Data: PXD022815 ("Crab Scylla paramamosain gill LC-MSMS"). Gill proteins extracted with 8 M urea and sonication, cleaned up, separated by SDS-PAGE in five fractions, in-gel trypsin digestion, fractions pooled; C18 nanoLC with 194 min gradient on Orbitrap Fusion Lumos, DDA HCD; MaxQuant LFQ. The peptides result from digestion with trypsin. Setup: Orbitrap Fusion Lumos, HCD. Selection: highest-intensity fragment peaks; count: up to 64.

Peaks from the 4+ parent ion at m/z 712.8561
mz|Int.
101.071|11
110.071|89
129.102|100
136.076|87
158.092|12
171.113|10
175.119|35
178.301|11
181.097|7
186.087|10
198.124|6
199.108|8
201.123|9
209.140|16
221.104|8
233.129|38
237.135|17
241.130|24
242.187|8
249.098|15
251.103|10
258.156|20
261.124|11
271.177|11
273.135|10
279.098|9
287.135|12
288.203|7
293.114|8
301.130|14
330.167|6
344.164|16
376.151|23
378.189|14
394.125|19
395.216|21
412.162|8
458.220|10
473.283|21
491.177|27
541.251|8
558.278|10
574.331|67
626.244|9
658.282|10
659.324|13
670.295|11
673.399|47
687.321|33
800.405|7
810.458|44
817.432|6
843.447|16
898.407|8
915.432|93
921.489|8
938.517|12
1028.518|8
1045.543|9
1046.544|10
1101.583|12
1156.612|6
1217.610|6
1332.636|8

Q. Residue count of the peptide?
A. Peptide length = 23 residues.

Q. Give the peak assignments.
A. 101.071 imm(Q) | 110.071 imm(H) | 136.076 imm(Y) | 158.092 y1-NH3 | 171.113 TP-CO internal | 175.119 y1 | 181.097 TP-H2O internal | 186.087 GQ internal | 199.108 TP internal | 201.123 VT internal | 209.140 HV-CO internal | 233.129 PY-CO internal | 237.135 HV internal | 241.130 b2-NH3 | 242.187 LK internal | 251.103 YD-CO internal | 258.156 b2 | 261.124 PY internal | 271.177 y2-NH3 | 273.135 HY-CO internal | 279.098 YD internal | 287.135 TGQ internal | 288.203 y2 | 293.114 YE internal | 301.130 HY internal | 344.164 b5 2+ | 376.151 PYD internal | 378.189 b3-NH3 | 394.125 YDD internal | 395.216 b3 | 458.220 b7 2+ | 473.283 y4 | 491.177 PYDD internal | 541.251 b4-NH3 | 558.278 b4 | 574.331 y5 | 659.324 a5 | 670.295 b5-NH3 | 673.399 y6 | 687.321 b5 | 800.405 b6 | 810.458 y7 | 898.407 b7-NH3 | 915.432 b7 | 921.489 y8-NH3 | 938.517 y8 | 1028.518 b8 | 1101.583 y9 | 1156.612 b9

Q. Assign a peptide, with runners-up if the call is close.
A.
1. TRHYELDLKTPYDDYQHVTGQLR [0.99]

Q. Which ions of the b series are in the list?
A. b2, b3, b4, b5, b6, b7, b8 and b9.

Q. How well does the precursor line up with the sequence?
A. The m/z should be 712.8558 in theory, so the error is +0.5 ppm.

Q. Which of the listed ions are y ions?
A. y1, y2, y4, y5, y6, y7, y8 and y9.